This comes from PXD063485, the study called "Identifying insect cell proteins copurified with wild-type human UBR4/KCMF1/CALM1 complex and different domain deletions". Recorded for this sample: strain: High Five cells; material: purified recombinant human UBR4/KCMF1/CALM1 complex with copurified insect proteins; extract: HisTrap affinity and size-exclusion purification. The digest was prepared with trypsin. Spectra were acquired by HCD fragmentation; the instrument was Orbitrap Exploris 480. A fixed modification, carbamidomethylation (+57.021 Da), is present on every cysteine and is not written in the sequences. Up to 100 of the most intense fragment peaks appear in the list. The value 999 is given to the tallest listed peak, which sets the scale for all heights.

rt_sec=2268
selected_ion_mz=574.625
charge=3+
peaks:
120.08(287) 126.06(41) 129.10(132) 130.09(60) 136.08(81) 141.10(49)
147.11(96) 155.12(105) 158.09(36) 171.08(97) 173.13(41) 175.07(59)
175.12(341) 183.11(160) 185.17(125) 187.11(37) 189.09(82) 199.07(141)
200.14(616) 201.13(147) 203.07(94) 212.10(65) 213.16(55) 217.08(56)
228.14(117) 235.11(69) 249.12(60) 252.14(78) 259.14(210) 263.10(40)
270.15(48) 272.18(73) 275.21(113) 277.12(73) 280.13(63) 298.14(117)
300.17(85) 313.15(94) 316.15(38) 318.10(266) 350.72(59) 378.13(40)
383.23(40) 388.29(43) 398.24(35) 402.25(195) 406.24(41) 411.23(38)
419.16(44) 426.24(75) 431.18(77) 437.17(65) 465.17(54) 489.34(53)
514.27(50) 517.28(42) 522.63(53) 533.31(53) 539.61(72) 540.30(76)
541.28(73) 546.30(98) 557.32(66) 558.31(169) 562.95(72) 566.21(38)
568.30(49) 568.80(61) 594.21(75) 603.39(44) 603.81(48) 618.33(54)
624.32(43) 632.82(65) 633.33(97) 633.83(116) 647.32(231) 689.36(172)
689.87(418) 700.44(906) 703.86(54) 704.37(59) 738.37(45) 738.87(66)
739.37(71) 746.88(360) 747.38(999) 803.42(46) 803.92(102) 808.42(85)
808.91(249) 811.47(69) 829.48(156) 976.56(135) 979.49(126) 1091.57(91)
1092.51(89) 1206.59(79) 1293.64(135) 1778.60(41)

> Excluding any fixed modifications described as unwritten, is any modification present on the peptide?
No.

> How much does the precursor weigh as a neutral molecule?
M = (m/z − 1.00728) × 3 = 1720.853 Da.

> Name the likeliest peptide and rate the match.
#1 ESVISDDFEPNTIKK (0.99)

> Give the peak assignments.
147.11 is y1 | 275.21 is y2 | 388.29 is y3 | 489.34 is y4 | 603.39 is y5 | 700.44 is y6 | 350.72 is y6^2+ | 829.48 is y7 | 976.56 is y8 | 1091.57 is y9 | 546.30 is y9^2+ | 603.81 is y10^2+ | 1293.64 is y11 | 647.32 is y11^2+ | 703.86 is y12^2+ | 217.08 is b2 | 316.15 is b3 | 129.10 is y1-H2O | 130.09 is y1-NH3 | 811.47 is y7-H2O | 406.24 is y7-H2O^2+ | 199.07 is b2-H2O | 298.14 is b3-H2O | 411.23 is b4-H2O | 189.09 is a2 | 313.15 is internal-PNT | 318.10 is internal-SDD | 378.13 is internal-DDF | 426.24 is internal-PNTI | 431.18 is internal-ISDD | 465.17 is internal-SDDF | 120.08 is imm(F) | 704.37 is y12^2+ 13C